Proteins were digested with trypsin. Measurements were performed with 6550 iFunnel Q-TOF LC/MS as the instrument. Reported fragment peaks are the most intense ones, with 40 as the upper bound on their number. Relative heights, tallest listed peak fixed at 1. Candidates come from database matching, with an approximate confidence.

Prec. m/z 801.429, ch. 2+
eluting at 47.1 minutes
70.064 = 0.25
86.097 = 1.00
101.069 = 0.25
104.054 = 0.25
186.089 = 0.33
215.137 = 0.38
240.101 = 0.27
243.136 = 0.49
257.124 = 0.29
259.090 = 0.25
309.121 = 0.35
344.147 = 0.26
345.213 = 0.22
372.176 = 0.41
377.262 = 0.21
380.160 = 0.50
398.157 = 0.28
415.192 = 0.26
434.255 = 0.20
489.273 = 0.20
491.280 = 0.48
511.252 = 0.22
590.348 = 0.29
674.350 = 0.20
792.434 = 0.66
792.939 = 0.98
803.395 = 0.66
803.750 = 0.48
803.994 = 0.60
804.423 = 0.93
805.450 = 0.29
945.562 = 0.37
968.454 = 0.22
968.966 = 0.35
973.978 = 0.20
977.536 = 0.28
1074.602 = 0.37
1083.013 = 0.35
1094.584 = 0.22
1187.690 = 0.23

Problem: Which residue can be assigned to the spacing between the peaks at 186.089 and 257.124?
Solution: Observed 71.035, residue mass 71.037, matched to alanine (A).

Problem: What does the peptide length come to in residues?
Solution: Peptide length = 16 residues.

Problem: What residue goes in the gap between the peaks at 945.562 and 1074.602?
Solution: Taking the difference yields 129.040, in agreement with glutamate (E), residue mass 129.043.

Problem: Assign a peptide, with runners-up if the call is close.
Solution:
#1 QGASALEELLVGSVTK - 90%

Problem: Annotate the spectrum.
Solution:
immonium L/I 86.097
a(1) 101.069
b(2) 186.089
b(3)-NH3 240.101
b(3) 257.124
EE internal 259.090
LEE internal 372.176
b(5) 415.192
y(4) 434.255
y(5) 491.280
b(6)-NH3 511.252
y(6) 590.348
prec-H2O^2 792.434
prec-NH3^2 792.939
y(9) 945.562
y(10) 1074.602
b(11)-NH3 1094.584
y(11) 1187.690

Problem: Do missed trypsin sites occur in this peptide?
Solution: Zero.

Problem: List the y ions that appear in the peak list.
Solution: y4, y5, y6, y9, y10 and y11.